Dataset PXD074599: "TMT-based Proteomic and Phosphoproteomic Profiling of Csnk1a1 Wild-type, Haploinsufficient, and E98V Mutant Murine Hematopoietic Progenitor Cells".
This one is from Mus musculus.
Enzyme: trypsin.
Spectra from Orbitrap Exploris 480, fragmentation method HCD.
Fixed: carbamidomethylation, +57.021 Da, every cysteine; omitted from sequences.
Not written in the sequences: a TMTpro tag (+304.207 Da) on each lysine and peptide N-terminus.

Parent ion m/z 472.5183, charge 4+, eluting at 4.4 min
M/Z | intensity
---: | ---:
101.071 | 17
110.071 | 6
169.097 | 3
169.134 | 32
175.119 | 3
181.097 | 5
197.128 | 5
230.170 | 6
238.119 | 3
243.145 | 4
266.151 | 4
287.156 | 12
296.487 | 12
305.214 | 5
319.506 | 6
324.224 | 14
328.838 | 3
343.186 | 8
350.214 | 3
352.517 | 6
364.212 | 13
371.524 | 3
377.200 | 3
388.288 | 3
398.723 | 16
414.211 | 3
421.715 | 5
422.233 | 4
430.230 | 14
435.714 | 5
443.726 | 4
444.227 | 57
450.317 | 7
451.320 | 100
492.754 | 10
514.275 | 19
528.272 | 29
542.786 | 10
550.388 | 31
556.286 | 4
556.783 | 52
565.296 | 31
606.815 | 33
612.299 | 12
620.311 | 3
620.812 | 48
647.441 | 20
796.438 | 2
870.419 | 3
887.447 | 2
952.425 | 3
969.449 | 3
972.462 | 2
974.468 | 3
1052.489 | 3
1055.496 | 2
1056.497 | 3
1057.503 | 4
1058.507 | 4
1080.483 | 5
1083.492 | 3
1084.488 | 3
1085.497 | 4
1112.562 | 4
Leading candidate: REHCPAGQPVK (very strong)
Theoretical neutral mass: 1886.0442 Da | Precursor mass error: -0.0 ppm | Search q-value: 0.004 | Species: Mus musculus | Precursor neutral mass: 1886.044 Da | Termini: one end was not made by the enzyme
Assignments: 451.320 y1, 444.227 b4^2, 556.783 b7^2, 620.812 b8^2, 169.134 int. PV-28, 550.388 y2, 528.272 b6^2, 647.441 y3, 101.071 immonium Q, 324.224 y3^2, 364.212 b3^2, 612.299 b8-17^2, 296.487 b4^3, 492.754 b5^2, 110.071 immonium H, 352.517 b6^3, 305.214 intact tag, 435.714 b4-17^2, 197.128 int. PV, 1112.562 b7, 243.145 b3^3, 169.097 int. PA, 870.419 b4-17, 328.838 b5^3, 414.211 b8^3, 371.524 b7^3, 887.447 b4